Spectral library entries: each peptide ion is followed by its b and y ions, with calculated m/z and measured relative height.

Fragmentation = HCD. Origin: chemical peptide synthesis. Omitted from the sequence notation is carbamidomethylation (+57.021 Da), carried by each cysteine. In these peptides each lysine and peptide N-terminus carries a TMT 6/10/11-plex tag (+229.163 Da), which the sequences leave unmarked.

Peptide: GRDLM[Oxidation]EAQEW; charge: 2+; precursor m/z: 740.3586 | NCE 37
205.097(1000)(y1)  287.192(56)(b1)  334.140(111)(y2)  409.723(111)(b5++)  443.293(250)(b2)  462.198(83)(y3)
474.245(556)(b6++)  509.763(333)(b7++)  558.320(917)(b3)  573.792(583)(b8++)  638.314(361)(b9++)  671.404(222)(b4)
818.439(56)(b5)  947.482(194)(b6)  1018.519(139)(b7)  1146.578(83)(b8)  1275.620(56)(b9)

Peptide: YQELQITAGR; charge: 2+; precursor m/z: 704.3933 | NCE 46
175.119(440)(y1)  232.140(90)(y2)  303.178(120)(y3)  393.234(380)(b1)  404.225(130)(y4)  517.309(70)(y5)
521.292(410)(b2)  645.368(50)(y6)  650.335(1000)(b3)  758.452(100)(y7)  763.419(330)(b4)  887.495(40)(y8)
891.477(210)(b5)  1015.553(30)(y9)

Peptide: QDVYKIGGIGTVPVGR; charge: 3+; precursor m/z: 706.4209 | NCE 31
175.119(452)(y1)  232.140(151)(y2)  331.209(27)(y3)  358.229(384)(b1)  428.262(589)(y4)  473.256(945)(b2)
527.330(110)(y5)  546.826(1000)(b5++)  572.324(247)(b3)  603.368(835)(b6++)  628.378(55)(y6)  631.879(315)(b7++)
660.390(479)(b8++)  685.399(438)(y7)  691.938(274)(y12++)  716.932(548)(b9++)  735.387(137)(b4)  745.443(219)(b10++)
773.469(288)(y13++)  795.966(630)(b11++)  798.483(55)(y8)  823.004(740)(y14++)  845.501(644)(b12++)  855.505(137)(y9)
880.517(343)(y15++)  894.027(27)(b13++)  912.526(507)(y10)  943.561(82)(b14++)  972.072(192)(b15++)  1025.610(164)(y11)

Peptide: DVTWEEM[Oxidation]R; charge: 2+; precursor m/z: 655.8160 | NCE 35
175.119(833)(y1)  322.154(367)(y2)  345.197(1000)(b1)  444.266(483)(b2)  451.197(100)(y3)  545.313(733)(b3)
731.393(467)(b4)  766.319(17)(y5)  860.435(667)(b5)  867.367(33)(y6)  966.435(33)(y7)  989.478(667)(b6)
1136.513(17)(b7)

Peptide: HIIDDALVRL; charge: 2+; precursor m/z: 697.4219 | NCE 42
132.102(40)(y1)  288.203(110)(y2)  367.229(1000)(b1)  387.271(80)(y3)  412.229(500)(b5++)  447.748(140)(b6++)
480.313(440)(b2)  500.355(60)(y4)  571.393(910)(y5)  593.397(140)(b3)  686.420(520)(y6)  708.424(240)(b4)
801.446(200)(y7)  823.451(420)(b5)  894.488(390)(b6)  914.531(380)(y8)  1007.572(160)(b7)  1027.615(210)(y9)
1106.641(80)(b8)

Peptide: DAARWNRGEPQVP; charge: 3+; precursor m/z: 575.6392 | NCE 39
116.071(1000)(y1)  215.139(115)(y2)  322.190(128)(b4++)  345.197(359)(b1)  415.230(26)(b5++)  416.234(115)(b2)
440.250(13)(y4)  472.251(64)(b6++)  487.271(103)(b3)  550.302(77)(b7++)  578.812(64)(b8++)  619.823(115)(y10++)
643.334(167)(b9++)  690.860(141)(y12++)  691.860(333)(b10++)  755.889(333)(b11++)  782.416(26)(y7)  805.423(26)(b12++)
896.458(26)(y8)  943.495(13)(b6)  1082.538(38)(y9)

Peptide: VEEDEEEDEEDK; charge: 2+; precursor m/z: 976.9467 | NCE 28
329.239(270)(b1)  376.276(1000)(y1)  458.281(180)(b2)  491.303(190)(y2)  587.324(150)(b3)  620.345(120)(y3)
702.351(460)(b4)  749.388(430)(y4)  831.393(130)(b5)  864.415(110)(y5)  960.436(120)(b6)  993.457(100)(y6)
1089.479(70)(b7)  1122.500(80)(y7)  1204.505(250)(b8)  1251.543(170)(y8)  1333.548(30)(b9)  1366.570(60)(y9)
1462.591(40)(b10)  1495.612(40)(y10)  1577.618(180)(b11)  1624.655(40)(y11)

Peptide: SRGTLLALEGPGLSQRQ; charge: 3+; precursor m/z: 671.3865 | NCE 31
147.076(40)(y1)  237.155(30)(b2++)  265.666(10)(b3++)  303.178(40)(y2)  316.190(20)(b4++)  372.732(70)(b5++)
393.217(380)(y7++)  421.728(190)(y8++)  429.274(240)(b6++)  431.236(50)(y3)  464.793(610)(b7++)  473.303(10)(b2)
486.249(30)(y9++)  518.268(260)(y4)  521.335(580)(b8++)  542.791(30)(y10++)  585.856(1000)(b9++)  614.367(580)(b10++)
631.352(80)(y5)  662.893(30)(b11++)  688.374(170)(y6)  691.404(180)(b12++)  744.457(30)(b5)  747.946(80)(b13++)
785.426(330)(y7)  791.462(40)(b14++)  842.448(550)(y8)  855.491(20)(b15++)  857.541(50)(b6)  971.490(220)(y9)
1041.662(50)(b8)  1084.575(70)(y10)  1155.612(50)(y11)  1170.704(70)(b9)  1227.726(60)(b10)  1268.696(10)(y12)

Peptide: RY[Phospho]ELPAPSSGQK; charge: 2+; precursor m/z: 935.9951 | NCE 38
376.276(920)(y1)  386.271(380)(b1)  504.334(180)(y2)  520.262(20)(b6++)  561.356(370)(y3)  629.301(100)(b2)
648.388(300)(y4)  735.420(120)(y5)  748.361(20)(b11++)  758.344(580)(b3)  832.473(1000)(y6)  871.428(360)(b4)
903.510(130)(y7)  968.480(40)(b5)  1000.562(680)(y8)  1039.517(300)(b6)  1113.646(180)(y9)  1242.689(30)(y10)
1485.719(30)(y11)  1495.714(70)(b11)

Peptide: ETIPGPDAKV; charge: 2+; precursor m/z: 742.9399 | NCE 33
359.213(250)(b1)  379.734(20)(y5++)  456.771(90)(y7++)  460.260(600)(b2)  475.344(80)(y2)  513.313(10)(y8++)
546.381(450)(y3)  573.345(920)(b3)  661.408(10)(y4)  670.397(50)(b4)  684.400(150)(b9++)  727.419(50)(b5)
758.461(100)(y5)  815.482(90)(y6)  912.535(1000)(y7)  939.498(120)(b7)  1010.536(10)(b8)  1025.619(40)(y8)
1126.667(50)(y9)